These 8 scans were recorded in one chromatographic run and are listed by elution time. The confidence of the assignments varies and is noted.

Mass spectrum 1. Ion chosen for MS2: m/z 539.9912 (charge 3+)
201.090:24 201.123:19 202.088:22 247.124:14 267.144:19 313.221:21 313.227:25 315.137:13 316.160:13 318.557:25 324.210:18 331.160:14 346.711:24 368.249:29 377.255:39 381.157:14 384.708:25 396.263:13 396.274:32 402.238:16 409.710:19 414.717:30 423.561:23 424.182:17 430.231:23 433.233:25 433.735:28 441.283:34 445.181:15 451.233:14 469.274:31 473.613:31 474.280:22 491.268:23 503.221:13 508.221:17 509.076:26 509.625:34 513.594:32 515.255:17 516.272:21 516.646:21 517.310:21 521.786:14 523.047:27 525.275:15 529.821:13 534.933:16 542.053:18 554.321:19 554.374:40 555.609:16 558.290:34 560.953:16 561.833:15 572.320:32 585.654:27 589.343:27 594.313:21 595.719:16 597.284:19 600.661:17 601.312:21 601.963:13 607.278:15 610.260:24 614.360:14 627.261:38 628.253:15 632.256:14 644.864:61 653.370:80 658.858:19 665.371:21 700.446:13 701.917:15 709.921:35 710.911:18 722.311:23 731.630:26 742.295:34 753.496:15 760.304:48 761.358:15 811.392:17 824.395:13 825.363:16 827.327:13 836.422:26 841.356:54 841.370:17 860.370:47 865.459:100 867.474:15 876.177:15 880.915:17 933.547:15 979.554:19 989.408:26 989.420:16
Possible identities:
- AKIQAKIPGAKRHAE | 0.90
Calculated monoisotopic mass: 1616.9475 Da | Backbone bonds with an ion: 6 of 14
Identified fragments:
201.090	y_2-H2O
313.221	b_3
368.249	b_7-H2O(2+)
377.255	b_7(2+)
384.708	y_7(2+)
396.263	internal KIPG
433.233	y_8(2+)
441.283	b_4
473.613	y_13(3+)
589.343	y_11(2+)
644.864	y_12-NH3(2+)
653.370	y_12(2+)
700.446	b_13(2+)
709.921	y_13(2+)
753.496	b_7
865.459	y_8

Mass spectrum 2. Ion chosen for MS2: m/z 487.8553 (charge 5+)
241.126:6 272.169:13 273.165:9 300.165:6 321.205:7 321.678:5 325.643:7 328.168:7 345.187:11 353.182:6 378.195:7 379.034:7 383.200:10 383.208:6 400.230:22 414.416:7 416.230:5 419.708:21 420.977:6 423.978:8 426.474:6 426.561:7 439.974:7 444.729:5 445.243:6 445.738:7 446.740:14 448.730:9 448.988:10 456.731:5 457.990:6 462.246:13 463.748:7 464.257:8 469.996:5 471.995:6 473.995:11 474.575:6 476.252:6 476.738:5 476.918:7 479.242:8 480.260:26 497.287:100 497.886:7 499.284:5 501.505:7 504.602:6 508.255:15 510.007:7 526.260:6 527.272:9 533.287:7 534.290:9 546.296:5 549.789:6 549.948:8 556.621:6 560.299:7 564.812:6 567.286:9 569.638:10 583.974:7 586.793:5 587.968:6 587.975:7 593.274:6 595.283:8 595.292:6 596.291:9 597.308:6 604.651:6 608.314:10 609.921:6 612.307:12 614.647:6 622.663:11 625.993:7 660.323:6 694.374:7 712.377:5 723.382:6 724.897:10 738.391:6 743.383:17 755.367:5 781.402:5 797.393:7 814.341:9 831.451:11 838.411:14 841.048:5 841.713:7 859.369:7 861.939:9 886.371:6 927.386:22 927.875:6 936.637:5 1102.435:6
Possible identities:
- SRTYSKDLFERKPNSEPQPR | 0.99
Calculated monoisotopic mass: 2434.2353 Da | Backbone bonds with an ion: 12 of 19
Identified fragments:
272.169	y_2
328.168	b_3-NH3
345.187	b_3
353.182	b_6-H2O(2+)
383.200	y_3-NH3
400.230	y_3
419.708	b_7(2+)
476.252	b_8(2+)
480.260	y_4-NH3
497.287	y_4
504.602	b_12(3+)
508.255	b_4
533.287	y_13(3+)
549.789	b_9(2+)
567.286	a_5
595.283	b_5
608.314	y_5-H2O
723.382	b_6
838.411	b_7
861.939	b_14(2+)

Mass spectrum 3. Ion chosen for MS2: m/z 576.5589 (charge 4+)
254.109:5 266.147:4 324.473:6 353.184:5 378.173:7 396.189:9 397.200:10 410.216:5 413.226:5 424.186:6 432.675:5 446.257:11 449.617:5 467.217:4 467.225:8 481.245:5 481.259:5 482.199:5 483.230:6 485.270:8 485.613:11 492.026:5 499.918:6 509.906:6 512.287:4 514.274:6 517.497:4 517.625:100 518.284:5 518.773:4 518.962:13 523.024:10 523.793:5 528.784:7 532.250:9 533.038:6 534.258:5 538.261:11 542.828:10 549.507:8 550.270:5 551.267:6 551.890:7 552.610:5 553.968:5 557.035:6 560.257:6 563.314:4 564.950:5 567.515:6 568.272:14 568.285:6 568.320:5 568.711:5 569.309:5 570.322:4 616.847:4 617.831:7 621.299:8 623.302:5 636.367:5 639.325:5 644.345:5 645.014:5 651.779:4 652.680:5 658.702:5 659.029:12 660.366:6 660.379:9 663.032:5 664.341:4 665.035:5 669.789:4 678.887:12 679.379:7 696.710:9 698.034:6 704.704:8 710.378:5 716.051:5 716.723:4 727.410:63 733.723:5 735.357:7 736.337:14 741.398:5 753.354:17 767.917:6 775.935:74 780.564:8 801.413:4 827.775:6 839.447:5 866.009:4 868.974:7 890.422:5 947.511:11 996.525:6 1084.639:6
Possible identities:
- ASGPPGTANPPSANPKAKPSRIST | 0.90
Calculated monoisotopic mass: 2302.2030 Da | Backbone bonds with an ion: 10 of 23
Identified fragments:
353.184	internal PPGT
396.189	internal NPPS
467.225	b_6
485.270	y_14(3+)
517.625	y_15(3+)
538.261	internal PPGTAN
542.828	y_10(2+)
563.314	y_5
568.272	b_7
621.299	b_8-H2O
660.366	y_6
678.887	y_13(2+)
696.710	y_21(3+)
727.410	y_14(2+)
753.354	b_9
775.935	y_15(2+)
947.511	y_19(2+)
1084.639	y_10

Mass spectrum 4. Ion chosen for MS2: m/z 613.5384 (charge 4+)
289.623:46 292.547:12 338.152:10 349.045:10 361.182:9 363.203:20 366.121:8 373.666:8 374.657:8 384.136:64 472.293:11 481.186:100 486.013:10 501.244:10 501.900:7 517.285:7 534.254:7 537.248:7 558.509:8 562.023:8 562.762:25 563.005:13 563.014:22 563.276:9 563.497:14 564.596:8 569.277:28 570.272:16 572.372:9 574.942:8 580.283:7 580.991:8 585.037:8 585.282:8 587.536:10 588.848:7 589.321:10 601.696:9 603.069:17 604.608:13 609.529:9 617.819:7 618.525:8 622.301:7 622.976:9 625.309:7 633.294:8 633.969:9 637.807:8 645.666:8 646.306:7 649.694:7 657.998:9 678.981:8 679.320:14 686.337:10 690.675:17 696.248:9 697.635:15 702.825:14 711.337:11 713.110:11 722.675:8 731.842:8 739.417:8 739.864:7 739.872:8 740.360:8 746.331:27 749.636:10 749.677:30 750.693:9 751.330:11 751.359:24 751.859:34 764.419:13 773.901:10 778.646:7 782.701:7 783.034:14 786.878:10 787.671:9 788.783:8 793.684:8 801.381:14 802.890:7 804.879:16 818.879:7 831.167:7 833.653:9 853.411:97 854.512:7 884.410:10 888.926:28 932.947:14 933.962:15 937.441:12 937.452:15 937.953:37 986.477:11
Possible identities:
- HMDPPPAPMQDRSPSPRHPDVS | 0.99
Calculated monoisotopic mass: 2450.1219 Da | Backbone bonds with an ion: 12 of 21
Identified fragments:
289.623	b_5(2+)
338.152	b_6(2+)
363.203	internal PPPA
366.121	b_3-H2O
373.666	b_7(2+)
384.136	b_3
481.186	b_4
569.277	y_15(3+)
617.819	y_11(2+)
622.301	internal PPAPMQ
625.309	y_17(3+)
633.294	b_17(3+)
678.981	b_18(3+)
679.320	b_18(3+) iso1
711.337	b_19(3+)
746.331	b_7
749.677	b_20(3+)
782.701	b_21(3+)
783.034	b_21(3+) iso1
804.879	y_14(2+)
853.411	y_15(2+)
888.926	y_16(2+)
937.452	y_17(2+)

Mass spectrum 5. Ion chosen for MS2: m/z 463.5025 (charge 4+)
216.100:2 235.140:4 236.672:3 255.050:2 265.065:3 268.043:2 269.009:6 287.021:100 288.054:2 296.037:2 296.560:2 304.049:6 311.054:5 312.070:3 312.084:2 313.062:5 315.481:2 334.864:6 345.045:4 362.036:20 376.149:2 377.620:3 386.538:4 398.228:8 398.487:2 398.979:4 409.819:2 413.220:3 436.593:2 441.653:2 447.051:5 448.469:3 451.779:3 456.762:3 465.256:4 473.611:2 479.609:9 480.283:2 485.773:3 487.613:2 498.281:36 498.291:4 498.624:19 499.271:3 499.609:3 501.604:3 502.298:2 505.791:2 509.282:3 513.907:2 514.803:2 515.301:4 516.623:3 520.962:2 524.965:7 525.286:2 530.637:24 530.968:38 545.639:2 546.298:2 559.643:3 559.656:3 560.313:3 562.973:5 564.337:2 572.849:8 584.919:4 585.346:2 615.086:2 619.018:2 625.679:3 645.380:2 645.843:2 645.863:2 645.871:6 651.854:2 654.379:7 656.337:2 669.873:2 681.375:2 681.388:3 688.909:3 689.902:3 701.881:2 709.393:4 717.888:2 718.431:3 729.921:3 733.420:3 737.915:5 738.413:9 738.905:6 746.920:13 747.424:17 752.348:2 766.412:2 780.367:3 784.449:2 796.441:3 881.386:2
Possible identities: no confident match

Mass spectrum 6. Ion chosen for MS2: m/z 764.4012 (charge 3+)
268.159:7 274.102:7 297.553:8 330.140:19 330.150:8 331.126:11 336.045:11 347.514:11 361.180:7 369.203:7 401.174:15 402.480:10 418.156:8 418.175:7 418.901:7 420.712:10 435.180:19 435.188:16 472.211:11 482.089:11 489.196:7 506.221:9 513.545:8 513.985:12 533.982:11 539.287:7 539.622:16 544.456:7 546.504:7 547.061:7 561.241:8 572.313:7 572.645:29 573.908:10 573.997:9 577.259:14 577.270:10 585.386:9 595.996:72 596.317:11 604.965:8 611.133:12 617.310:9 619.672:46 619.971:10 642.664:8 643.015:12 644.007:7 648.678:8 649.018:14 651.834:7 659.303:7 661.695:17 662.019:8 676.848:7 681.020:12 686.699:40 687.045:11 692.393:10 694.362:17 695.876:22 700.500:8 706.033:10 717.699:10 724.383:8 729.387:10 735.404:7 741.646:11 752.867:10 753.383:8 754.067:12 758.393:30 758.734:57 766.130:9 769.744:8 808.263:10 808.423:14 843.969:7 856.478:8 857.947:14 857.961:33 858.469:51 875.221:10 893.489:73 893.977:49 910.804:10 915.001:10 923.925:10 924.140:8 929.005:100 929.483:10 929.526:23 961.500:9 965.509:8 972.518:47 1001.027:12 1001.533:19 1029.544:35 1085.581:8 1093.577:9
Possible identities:
- GTQGAKEAPVPRPTPQVAASGGQS | 0.90
Calculated monoisotopic mass: 2290.1666 Da | Backbone bonds with an ion: 11 of 23
Identified fragments:
274.102	y_3-NH3
330.140	y_4-H2O
331.126	y_4-NH3
418.156	y_5-NH3
420.712	b_9(2+)
435.180	y_5
489.196	y_6-NH3
506.221	y_6
577.259	y_7
659.303	y_8-NH3
676.848	y_14(2+)
695.876	b_14(2+)
735.404	b_15-H2O(2+)
758.393	precursor-H2O(3+)
758.734	precursor-NH3(3+)
808.423	b_16(2+)
857.961	b_17(2+)
858.469	b_17(2+) iso1
893.489	b_18(2+)
929.005	b_19(2+)
965.509	y_20-H2O(2+)
972.518	b_20(2+)
1001.027	b_21(2+)
1001.533	b_21(2+) iso1
1029.544	b_22(2+)
1093.577	b_23(2+)

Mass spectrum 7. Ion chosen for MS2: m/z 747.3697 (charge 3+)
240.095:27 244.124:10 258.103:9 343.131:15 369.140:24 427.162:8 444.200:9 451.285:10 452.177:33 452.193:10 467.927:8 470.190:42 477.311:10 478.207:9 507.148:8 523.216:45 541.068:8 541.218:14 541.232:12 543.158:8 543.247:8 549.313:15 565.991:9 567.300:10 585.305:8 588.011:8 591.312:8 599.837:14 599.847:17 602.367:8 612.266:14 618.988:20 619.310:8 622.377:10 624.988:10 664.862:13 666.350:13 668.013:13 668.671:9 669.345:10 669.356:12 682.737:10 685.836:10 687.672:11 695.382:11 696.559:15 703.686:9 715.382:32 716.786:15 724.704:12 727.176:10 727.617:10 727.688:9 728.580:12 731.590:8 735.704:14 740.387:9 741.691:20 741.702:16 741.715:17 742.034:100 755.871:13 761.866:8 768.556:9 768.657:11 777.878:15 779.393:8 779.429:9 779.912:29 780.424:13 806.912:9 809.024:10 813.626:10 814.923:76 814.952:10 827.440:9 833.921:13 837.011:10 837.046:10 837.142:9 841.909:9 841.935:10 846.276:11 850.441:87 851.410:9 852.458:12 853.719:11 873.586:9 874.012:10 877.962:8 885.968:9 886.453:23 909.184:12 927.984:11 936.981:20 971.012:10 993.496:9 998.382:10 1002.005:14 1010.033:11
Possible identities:
- [Gln->pyro-Glu]-QQETAAAETETRTHTLTRVN | 0.90
Calculated monoisotopic mass: 2239.0829 Da | Backbone bonds with an ion: 9 of 19
Identified fragments:
240.095	b_2
369.140	b_3
452.177	b_4-H2O
470.190	b_4
523.216	b_5-H2O
541.232	b_5
549.313	y_9(2+)
591.312	y_10-NH3(2+)
599.837	y_10(2+)
602.367	y_5
612.266	b_6
741.691	precursor-NH3(3+)
779.393	y_13(2+)
814.923	y_14(2+)
841.935	y_15-NH3(2+)
850.441	y_15(2+)
885.968	y_16(2+)
927.984	y_17-NH3(2+)

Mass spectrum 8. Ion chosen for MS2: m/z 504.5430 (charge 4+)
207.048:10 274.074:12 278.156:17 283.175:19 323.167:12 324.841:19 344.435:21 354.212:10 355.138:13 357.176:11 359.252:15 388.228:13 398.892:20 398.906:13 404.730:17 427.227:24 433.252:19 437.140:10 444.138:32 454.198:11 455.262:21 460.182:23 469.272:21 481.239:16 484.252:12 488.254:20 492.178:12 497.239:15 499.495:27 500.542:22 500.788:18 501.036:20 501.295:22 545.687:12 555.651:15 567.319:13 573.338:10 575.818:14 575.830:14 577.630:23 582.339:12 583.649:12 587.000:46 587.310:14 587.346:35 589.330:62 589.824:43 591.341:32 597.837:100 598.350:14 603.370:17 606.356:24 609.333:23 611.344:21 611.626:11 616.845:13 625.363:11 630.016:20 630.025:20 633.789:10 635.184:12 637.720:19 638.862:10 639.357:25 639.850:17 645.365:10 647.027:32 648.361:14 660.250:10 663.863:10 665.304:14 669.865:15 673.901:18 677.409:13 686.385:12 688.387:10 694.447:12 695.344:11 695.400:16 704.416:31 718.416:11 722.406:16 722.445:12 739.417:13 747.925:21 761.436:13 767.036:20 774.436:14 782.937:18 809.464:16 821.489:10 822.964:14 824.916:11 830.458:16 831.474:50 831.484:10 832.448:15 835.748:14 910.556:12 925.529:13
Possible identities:
- KAGPPASIVPLMRQHRTR | 0.90
Calculated monoisotopic mass: 2014.1371 Da | Backbone bonds with an ion: 6 of 17
Identified fragments:
354.212	b_4
398.892	y_9(3+)
433.252	b_5-H2O
484.252	y_7-NH3(2+)
587.000	y_15(3+)
589.330	y_9-NH3(2+)
597.837	y_9(2+)
609.333	b_7
638.862	y_10-NH3(2+)
695.400	y_11-NH3(2+)
704.416	b_8-H2O
722.406	b_8
774.436	y_13-NH3(2+)
782.937	y_13(2+)
821.489	b_9
822.964	y_14-NH3(2+)
831.474	y_14(2+)

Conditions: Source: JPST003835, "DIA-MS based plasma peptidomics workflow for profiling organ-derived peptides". Derived from Mus musculus. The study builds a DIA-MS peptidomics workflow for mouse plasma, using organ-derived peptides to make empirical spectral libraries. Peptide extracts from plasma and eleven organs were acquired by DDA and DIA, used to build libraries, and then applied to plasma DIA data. No protease was used to prepare these peptides. What were the spectra measured on? timsTOF HT.